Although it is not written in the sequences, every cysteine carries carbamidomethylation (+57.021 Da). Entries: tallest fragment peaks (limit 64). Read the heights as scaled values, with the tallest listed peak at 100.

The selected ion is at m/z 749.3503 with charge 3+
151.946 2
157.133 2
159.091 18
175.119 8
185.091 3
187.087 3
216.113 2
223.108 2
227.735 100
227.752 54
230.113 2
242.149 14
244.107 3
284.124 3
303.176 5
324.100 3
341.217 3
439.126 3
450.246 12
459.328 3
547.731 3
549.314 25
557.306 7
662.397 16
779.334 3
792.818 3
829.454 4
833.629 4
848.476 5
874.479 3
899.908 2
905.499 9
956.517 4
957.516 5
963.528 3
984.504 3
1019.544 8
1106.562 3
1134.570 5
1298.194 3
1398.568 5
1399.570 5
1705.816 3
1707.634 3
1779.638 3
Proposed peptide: LQVYCDMTTDGGGWIVFQR, probability 99%
Monoisotopic mass: 2245.0296 Da | Matched intensity: 38% | Backbone bonds with an ion: 12 of 18 | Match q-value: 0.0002 | Measured neutral mass: 2245.029 Da
Fragment matches: 175.12 is y1 | 303.18 is y2 | 450.25 is y3 | 549.31 is y4 | 662.40 is y5 | 848.48 is y6 | 905.50 is y7 | 1019.54 is y9 | 1134.57 is y10 | 242.15 is b2 | 341.22 is b3 | 779.33 is b6 | 1398.57 is b13 | 439.13 is int(YCD) | 159.09 is Imm-W | 1399.57 is b13 isotope

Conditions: Tissue samples come in paired C and N pieces from nine donors (G2–G10), possibly cancer and adjacent normal tissue. Plasma and RB samples were processed in triplicate with additional pretreatment variants (SMSC, RPR). Enzyme used for proteolysis: trypsin. Fragmentation was carried out by HCD.